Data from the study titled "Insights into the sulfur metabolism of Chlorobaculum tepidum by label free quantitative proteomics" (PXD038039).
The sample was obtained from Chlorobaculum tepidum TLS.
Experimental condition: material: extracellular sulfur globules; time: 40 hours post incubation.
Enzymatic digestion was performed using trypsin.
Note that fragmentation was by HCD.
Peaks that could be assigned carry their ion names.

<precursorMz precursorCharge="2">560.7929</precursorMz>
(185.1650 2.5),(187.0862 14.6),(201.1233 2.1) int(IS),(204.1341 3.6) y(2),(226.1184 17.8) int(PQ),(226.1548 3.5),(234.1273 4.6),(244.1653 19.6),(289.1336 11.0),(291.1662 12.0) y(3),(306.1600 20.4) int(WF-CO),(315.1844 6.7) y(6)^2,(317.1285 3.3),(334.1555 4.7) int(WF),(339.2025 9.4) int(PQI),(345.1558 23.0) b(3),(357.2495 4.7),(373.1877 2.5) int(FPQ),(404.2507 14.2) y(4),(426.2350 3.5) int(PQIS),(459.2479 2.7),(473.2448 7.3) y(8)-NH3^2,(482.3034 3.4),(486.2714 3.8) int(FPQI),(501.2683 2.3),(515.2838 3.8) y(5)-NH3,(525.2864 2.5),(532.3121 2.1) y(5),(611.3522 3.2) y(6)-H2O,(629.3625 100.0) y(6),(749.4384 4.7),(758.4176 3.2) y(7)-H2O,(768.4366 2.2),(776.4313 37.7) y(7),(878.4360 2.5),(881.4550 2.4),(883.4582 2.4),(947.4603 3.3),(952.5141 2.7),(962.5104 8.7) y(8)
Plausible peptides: {"SAWFPQISGK": "very high, 99%"}
Modifications: none | Calculated monoisotopic mass: 1119.5713 Da | Precursor mass error: -0.0 ppm | Bonds covered: 7 of 9 | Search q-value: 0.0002 | Protein: Outer membrane protein, putative (CT0107, Q8KG61) | Location: 57-66